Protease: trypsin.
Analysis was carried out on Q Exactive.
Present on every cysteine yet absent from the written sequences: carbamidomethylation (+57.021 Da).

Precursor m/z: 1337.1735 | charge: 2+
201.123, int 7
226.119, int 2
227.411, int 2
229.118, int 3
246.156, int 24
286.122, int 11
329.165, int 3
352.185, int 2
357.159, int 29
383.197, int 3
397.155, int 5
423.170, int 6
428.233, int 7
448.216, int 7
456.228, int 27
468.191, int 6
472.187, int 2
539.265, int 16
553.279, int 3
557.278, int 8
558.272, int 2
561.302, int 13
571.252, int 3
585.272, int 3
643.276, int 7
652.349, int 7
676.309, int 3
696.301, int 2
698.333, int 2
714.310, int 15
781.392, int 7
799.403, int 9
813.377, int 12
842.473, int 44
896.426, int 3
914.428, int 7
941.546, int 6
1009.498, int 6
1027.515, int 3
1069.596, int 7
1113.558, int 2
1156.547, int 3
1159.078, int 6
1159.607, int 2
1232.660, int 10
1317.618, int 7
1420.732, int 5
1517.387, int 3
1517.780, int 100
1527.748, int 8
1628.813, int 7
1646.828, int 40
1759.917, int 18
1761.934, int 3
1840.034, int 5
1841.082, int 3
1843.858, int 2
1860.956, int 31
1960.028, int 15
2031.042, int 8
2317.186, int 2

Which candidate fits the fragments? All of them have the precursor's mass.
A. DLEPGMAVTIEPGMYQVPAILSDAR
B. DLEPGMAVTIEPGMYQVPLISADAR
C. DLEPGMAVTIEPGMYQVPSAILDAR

Select A (DLEPGMAVTIEPGMYQVPAILSDAR).

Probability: 0.99
Fragment assignments:
| m/z | ion |
|---|---|
| 1517.780 | y14 |
| 842.473 | y8 |
| 1646.828 | y15 |
| 1860.956 | y17 |
| 357.159 | int. PGMA |
| 456.228 | int. PGMAV |
| 246.156 | y2 |
| 1759.917 | y16 |
| 714.310 | b7 |
| 1960.028 | y18 |
| 561.302 | y5 |
| 813.377 | b8 |
| 286.122 | int. PGM |
| 1232.660 | y11 |
| 2031.042 | y19 |
| 557.278 | int. PGMAVT |
| 1069.596 | y10 |
| 1628.813 | y15-H2O |
| 448.216 | y4 |
| 643.276 | b6 |
| 201.123 | a2 |
| 914.428 | b9 |
| 1009.498 | b10-H2O |
| 941.546 | y9 |
| 423.170 | int. MYQ |
| 1420.732 | y13 |
| 229.118 | b2 |
| 1156.547 | b11 |
| 676.309 | int. PGMYQV |
| 896.426 | b9-H2O |
| 1027.515 | b10 |
| 696.301 | b7-H2O |